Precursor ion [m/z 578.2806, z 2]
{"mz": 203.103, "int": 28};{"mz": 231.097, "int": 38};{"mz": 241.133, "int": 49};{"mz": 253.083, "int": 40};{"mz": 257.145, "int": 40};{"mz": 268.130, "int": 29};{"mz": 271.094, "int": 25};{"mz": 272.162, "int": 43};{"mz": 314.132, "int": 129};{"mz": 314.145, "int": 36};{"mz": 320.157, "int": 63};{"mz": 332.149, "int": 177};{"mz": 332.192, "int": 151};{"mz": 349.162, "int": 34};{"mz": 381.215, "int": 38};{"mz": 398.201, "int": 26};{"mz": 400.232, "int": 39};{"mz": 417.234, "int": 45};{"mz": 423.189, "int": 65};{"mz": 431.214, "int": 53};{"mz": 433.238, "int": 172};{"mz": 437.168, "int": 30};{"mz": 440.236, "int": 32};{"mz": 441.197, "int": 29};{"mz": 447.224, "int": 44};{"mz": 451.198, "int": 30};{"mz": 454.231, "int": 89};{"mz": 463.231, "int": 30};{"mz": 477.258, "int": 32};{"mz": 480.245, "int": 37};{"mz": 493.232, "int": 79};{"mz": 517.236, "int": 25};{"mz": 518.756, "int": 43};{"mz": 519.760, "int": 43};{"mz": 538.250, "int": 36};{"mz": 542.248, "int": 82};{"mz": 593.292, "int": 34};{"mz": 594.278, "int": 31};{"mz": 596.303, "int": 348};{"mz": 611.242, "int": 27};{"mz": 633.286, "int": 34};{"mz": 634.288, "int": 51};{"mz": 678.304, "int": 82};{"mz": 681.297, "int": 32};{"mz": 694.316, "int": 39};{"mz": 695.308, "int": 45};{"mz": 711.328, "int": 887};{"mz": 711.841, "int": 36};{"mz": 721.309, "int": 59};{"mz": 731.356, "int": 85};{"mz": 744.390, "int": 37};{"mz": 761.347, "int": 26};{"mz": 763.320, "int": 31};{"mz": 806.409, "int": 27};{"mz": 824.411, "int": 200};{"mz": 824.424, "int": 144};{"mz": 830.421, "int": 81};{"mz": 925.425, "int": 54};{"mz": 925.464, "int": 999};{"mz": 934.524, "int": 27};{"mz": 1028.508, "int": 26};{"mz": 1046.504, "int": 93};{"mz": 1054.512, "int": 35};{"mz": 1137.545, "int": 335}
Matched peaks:
  332.192 y3
  433.238 y4
  596.303 y5
  711.328 y6
  824.411 y7
  925.464 y8
  463.231 y8^2+
  1054.512 y9
  231.097 b2
  332.149 b3
  806.409 y7-H2O
  454.231 y8-H2O^2+
  518.756 y9-H2O^2+
  314.132 b3-H2O
  542.248 b5-H2O
  203.103 a2
  437.168 int. DYTG
Proposed sequence: TETIDYTGQK
P(correct): 99%
Molecular formula: C49H78N12O20; Calculated mass: 1154.5455 Da; Error: +1.0 ppm; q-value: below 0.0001; Residues the ladder does not order: G8-K10

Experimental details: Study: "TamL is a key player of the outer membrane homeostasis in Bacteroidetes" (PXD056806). Species sampled: Flavobacterium johnsoniae. Sample conditions: medium: CYE medium. Protease used: trypsin. Instrument for these spectra: timsTOF Pro.